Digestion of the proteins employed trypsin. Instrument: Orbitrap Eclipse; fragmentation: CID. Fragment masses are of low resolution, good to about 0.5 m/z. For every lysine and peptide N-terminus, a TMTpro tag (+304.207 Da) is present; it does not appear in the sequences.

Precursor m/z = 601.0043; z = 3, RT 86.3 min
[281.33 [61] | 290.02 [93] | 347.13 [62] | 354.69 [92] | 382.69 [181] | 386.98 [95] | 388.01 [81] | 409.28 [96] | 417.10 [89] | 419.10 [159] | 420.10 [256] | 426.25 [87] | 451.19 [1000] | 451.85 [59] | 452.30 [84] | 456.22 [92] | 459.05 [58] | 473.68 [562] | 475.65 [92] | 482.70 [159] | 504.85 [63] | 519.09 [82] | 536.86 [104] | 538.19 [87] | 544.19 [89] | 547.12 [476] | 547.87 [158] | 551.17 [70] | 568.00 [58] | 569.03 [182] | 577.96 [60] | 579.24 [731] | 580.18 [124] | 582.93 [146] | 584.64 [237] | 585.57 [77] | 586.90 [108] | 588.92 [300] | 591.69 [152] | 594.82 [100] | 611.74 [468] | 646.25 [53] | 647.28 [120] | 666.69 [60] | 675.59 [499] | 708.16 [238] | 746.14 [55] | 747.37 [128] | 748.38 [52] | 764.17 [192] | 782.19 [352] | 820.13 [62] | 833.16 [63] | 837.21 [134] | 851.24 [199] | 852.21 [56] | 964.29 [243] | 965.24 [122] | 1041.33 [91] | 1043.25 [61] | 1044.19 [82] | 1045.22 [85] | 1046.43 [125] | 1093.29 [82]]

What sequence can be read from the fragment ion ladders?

Precursor at m/z 601.0043 and 3+, hence neutral mass 1799.991 Da.

y ions: C-terminus first, starting mass water plus a proton (19.018):
y1 451.19: +432.17 = K(+304.21)
y2 579.24: +128.05 = Q
y3 708.16: +128.92 = E
y4 837.21: +129.05 = E
Going from the last y ion to the whole peptide (MH+): 963.79 = an unassigned stretch

For the b series, read from the N-terminus and start from a proton (1.007):
b 764.17: +763.16 = an unassigned stretch
b 851.24: +87.07 = S
b 964.29: +113.05 = L/I
b 1093.29: +129.00 = E
MH+ - H2O - last b ion: 689.70 = an unassigned stretch

Putting the steps together: <gap 763.16>SLEEQK. This is not a full sequence. Mass does not tell L from I, so L stands for either.

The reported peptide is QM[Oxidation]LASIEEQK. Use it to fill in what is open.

763.16 Da is [TMTpro]-QM[Oxidation]LA, whose residues add up to 763.422.
The peptide's calculated mass is 1799.995 Da.

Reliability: 0.99
Fragment ions:
ion	m/z
y(1)	451.19
y(2)	579.24
b(6)-H2O(2+)	473.68
b(9)(2+)	675.59
b(7)(2+)	547.12
b(8)(2+) or y(8)(2+)	611.74
b(6)	964.29
y(3)	708.16
b(5)	851.24
b(4)	764.17
b(6)(2+)	482.70
y(4)(2+)	419.10
y(4)	837.21
b(6) M+1	965.24
precursor-H2O(3+)	594.82
y(2)(2+)	290.02
y(5)(2+)	475.65
y(3)(2+)	354.69
b(5)-H2O(2+)	417.10
b(5)(2+)	426.25
b(7)-H2O(2+)	538.19
y(6)(2+)	519.09
b(7)	1093.29
b(5)-H2O	833.16
y(4)-NH3	820.13
b(9)-H2O(2+)	666.69
b(5) M+1	852.21
b(4)-H2O	746.14